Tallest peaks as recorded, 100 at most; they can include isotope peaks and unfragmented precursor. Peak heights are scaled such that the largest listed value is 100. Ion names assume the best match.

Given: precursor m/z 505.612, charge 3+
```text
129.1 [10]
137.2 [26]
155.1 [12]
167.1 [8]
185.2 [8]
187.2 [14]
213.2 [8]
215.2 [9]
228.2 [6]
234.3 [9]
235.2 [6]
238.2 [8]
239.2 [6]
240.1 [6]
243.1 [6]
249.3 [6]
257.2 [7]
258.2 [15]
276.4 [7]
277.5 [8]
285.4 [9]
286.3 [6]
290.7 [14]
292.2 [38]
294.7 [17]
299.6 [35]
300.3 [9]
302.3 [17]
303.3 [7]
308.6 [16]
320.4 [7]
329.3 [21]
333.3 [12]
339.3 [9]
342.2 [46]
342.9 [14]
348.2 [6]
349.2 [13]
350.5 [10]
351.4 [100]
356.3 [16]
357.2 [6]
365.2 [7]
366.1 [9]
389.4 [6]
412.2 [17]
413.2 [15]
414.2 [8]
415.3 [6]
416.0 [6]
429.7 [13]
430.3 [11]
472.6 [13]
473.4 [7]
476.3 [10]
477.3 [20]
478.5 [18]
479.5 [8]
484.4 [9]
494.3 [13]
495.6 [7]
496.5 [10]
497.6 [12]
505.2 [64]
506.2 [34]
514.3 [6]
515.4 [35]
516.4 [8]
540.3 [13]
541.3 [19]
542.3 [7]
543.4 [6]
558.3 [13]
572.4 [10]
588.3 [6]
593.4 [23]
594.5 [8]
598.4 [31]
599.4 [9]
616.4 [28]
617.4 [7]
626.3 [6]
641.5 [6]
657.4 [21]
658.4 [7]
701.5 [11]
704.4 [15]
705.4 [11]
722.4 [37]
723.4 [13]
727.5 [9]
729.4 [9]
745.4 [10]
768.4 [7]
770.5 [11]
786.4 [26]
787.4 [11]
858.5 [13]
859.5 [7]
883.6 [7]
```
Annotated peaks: 515.4: b4, 598.4: b5-H2O or b10-H2O(2+), 616.4: b5, 786.4: y6, 137.2: y1-H2O, 329.3: y5(2+), 657.4: y5, 541.3: y4-NH3, 302.3: y2, 412.2: y3-H2O, 258.2: b4(2+), 558.3: y4, 540.3: y4-H2O, 429.7: b7(2+), 858.5: b7, 155.1: y1, 787.4: y6 isotope, 430.3: y3, 729.4: b6, 516.4: b4 isotope, 617.4: b5 isotope, 768.4: y6-H2O, 859.5: b7 isotope, 658.4: y5 isotope, 542.3: y4-NH3 isotope, 365.2: b6(2+)
Peptide call: R[Label:13C(6)15N(4)]K[Label:13C(6)15N(2)]PDTIEVQQM[Oxidation]K[Label:13C(6)15N(2)]
Estimated confidence: 0.99
Modifications: a heavy SILAC label on R1, a heavy SILAC label on K2, oxidation on M11 and a heavy SILAC label on K12; Molecular formula: C44[13C]18H109N11[15N]8O21S; Monoisotopic mass: 1513.8133 Da; Matched intensity: 29%

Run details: Sample species: Homo sapiens. Human Hsp90β phosphorylation at two linker serines was measured in cultured cell lines by targeted mass spectrometry, and compared across stresses, drugs and cellular compartments. Wild type and a non-phosphorylatable double alanine mutant were also compared for interacting proteins. What were the spectra measured on? Orbitrap Fusion. MS2 resolution: low (0.5 m/z tolerance).